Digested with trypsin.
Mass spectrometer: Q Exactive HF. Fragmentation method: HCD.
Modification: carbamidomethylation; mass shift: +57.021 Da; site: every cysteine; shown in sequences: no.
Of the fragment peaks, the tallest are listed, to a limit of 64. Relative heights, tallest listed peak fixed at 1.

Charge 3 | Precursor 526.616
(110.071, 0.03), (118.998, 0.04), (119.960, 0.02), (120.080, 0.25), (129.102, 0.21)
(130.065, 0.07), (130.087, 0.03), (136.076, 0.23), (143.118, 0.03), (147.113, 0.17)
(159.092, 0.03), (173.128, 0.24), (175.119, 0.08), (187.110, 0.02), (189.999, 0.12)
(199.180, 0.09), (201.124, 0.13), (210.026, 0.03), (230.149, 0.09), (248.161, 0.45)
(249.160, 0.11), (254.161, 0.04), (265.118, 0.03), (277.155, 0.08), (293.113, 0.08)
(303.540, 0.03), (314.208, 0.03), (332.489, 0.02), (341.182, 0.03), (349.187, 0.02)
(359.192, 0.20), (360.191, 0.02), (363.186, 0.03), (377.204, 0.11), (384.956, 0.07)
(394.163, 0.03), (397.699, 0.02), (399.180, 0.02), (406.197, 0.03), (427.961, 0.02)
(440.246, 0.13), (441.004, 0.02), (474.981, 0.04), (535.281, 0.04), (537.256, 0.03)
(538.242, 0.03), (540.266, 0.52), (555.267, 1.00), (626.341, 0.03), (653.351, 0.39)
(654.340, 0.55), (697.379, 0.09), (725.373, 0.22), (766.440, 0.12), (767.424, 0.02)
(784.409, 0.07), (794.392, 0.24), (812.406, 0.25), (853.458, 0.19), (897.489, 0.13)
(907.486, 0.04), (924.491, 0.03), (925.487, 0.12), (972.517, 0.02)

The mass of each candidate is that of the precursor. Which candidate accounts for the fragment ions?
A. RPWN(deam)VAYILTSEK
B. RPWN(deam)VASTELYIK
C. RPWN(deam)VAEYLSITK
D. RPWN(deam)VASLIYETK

D, sequence RPWN(deam)VASLIYETK.

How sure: 99%
Interpreted peaks:
147.113: y1
248.161: y2
377.204: y3
540.266: y4
653.351: y5
766.440: y6
853.458: y7
254.161: b2
440.246: b3
555.267: b4
654.340: b5
725.373: b6
363.186: b6^2
812.406: b7
925.487: b8
129.102: y1-H2O
130.087: y1-NH3
230.149: y2-H2O
359.192: y3-H2O
537.256: b4-H2O
538.242: b4-NH3
794.392: b7-H2O
397.699: b7-H2O^2
907.486: b8-H2O
626.341: a5
697.379: a6
784.409: a7
897.489: a8
173.128: SL-CO internal
201.124: SL internal
249.160: IY-CO internal
265.118: YE-CO internal
277.155: IY internal
293.113: YE internal
314.208: SLI internal
394.163: YET internal
406.197: IYE internal
136.076: Y immonium
159.092: W immonium